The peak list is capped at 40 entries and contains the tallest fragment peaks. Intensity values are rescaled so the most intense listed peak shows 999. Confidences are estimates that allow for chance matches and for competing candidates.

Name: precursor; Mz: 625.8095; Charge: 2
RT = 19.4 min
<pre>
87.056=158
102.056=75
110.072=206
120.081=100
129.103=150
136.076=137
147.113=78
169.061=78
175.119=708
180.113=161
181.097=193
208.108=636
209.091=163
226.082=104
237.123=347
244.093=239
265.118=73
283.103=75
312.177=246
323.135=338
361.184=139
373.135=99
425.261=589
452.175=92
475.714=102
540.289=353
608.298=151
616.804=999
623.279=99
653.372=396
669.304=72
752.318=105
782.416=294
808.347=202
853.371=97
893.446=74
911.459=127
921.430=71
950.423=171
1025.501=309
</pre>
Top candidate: QPNEELDLHR (99%)
Elemental formula: C52H83N17O19; Theoretical neutral mass: 1249.6051 Da; Mass error: -0.5 ppm; Bonds covered: 8 of 9; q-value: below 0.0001; Source protein: T complex protein 1 subunit zeta (EmuJ_000140900, A0A077RCZ4); Protein positions: 184-193; Species: Echinococcus multilocularis; Precursor neutral mass: 1249.604 Da; Order not shown by the fragments: Q1-P2
Fragment annotation:
<pre>
87.056=158 <imm N>
102.056=75 <imm E>
110.072=206 <imm H>
120.081=100 <?>
129.103=150 <?>
136.076=137 <?>
147.113=78 <?>
169.061=78 <?>
175.119=708 <y1>
180.113=161 <?>
181.097=193 <?>
208.108=636 <b2-H2O>
209.091=163 <b2-NH3>
226.082=104 <int(NE-H2O)>
237.123=347 <?>
244.093=239 <int(NE)>
265.118=73 <?>
283.103=75 <?>
312.177=246 <y2>
323.135=338 <b3-NH3>
361.184=139 <?>
373.135=99 <int(NEE)>
425.261=589 <y3>
452.175=92 <b4-NH3>
475.714=102 <?>
540.289=353 <y4>
608.298=151 <?>
616.804=999 <p-H2O(2+)>
623.279=99 <?>
653.372=396 <y5>
669.304=72 <?>
752.318=105 <?>
782.416=294 <y6>
808.347=202 <b7-H2O>
853.371=97 <?>
893.446=74 <y7-H2O>
911.459=127 <y7>
921.430=71 <b8-H2O>
950.423=171 <?>
1025.501=309 <y8>
</pre>
Likely co-fragmented peptide: EGNPTEFDGER (2+), giving y3 361.184, y5 623.279, y6 752.318, y7 853.371, y8 950.423

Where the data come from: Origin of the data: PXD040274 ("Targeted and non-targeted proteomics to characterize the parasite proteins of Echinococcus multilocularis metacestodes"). The sample was obtained from Echinococcus multilocularis. Digest: trypsin. Spectra were acquired by HCD fragmentation.